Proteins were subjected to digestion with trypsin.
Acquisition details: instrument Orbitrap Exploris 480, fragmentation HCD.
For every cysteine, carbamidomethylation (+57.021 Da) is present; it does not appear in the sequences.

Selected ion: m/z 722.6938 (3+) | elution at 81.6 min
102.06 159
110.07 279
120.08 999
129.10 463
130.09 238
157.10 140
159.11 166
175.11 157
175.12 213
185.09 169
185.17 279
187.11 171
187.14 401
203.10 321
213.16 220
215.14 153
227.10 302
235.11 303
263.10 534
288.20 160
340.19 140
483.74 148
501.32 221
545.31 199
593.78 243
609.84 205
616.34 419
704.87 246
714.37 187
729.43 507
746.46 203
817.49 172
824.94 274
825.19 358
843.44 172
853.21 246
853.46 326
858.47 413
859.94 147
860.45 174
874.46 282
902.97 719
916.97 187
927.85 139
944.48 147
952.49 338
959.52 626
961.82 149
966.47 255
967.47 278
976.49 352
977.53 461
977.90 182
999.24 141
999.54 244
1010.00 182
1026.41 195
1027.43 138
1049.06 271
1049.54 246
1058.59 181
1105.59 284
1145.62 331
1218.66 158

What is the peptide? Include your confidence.
  FDANCDGKISVTELDNVLR [confident, 99%]

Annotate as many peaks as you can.
175.12 -> y1, 288.20 -> y2, 501.32 -> y4, 616.34 -> y5, 729.43 -> y6, 858.47 -> y7, 959.52 -> y8, 1058.59 -> y9, 1145.62 -> y10, 859.94 -> y15²⁺, 916.97 -> y16²⁺, 952.49 -> y17²⁺, 1010.00 -> y18²⁺, 263.10 -> b2, 235.11 -> a2, 102.06 -> immonium E, 120.08 -> immonium F, 860.45 -> y15²⁺+i

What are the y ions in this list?
y1, y2, y4, y5, y6, y7, y8, y9, y10, y15, y16, y17 and y18.

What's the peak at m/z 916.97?
Ion y16²⁺ is the peak at m/z 916.97: the last 16 residues (NCDGKISVTELDNVLR), charge 2+.